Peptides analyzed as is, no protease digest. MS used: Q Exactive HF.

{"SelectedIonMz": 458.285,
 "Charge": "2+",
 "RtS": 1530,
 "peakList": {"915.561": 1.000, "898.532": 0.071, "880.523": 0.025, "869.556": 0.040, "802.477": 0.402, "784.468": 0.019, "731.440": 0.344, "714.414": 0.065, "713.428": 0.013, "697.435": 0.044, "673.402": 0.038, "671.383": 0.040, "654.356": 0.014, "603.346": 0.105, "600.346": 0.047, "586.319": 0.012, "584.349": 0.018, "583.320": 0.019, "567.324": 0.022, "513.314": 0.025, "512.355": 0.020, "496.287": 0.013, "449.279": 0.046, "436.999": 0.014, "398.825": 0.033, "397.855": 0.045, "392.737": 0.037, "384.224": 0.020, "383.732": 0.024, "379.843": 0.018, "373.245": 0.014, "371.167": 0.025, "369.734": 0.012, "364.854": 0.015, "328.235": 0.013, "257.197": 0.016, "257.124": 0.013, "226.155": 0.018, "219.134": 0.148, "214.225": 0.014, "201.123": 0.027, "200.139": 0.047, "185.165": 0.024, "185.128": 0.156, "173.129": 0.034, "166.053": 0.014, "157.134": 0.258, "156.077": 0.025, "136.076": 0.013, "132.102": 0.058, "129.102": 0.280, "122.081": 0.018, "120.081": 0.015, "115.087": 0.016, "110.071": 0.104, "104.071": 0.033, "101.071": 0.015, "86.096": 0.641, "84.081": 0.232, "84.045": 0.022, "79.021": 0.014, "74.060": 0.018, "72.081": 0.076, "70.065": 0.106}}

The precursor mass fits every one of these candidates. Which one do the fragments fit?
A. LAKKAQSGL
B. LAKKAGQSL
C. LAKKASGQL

Final answer: B, LAKKAGQSL. Count the b and y ions that match: 8 for A, 10 for B and 8 for C.

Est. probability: 99%
Matched peaks:
132.102	y1
219.134	y2
603.346	y6
731.440	y7
802.477	y8
185.128	b2
512.355	b5
697.435	b7
784.468	b8
392.737	b8^2+
201.123	y2-H2O
586.319	y6-NH3
713.428	y7-H2O
714.414	y7-NH3
383.732	b8-H2O^2+
384.224	b8-NH3^2+
157.134	a2
449.279	prec-H2O^2+
915.561	prec
200.139	int. AK
257.124	int. AGQ
257.197	int. KK
328.235	int. AKK
84.045	imm. Q-NH3
84.081	imm. K-NH3
86.096	imm. L/I
101.071	imm. Q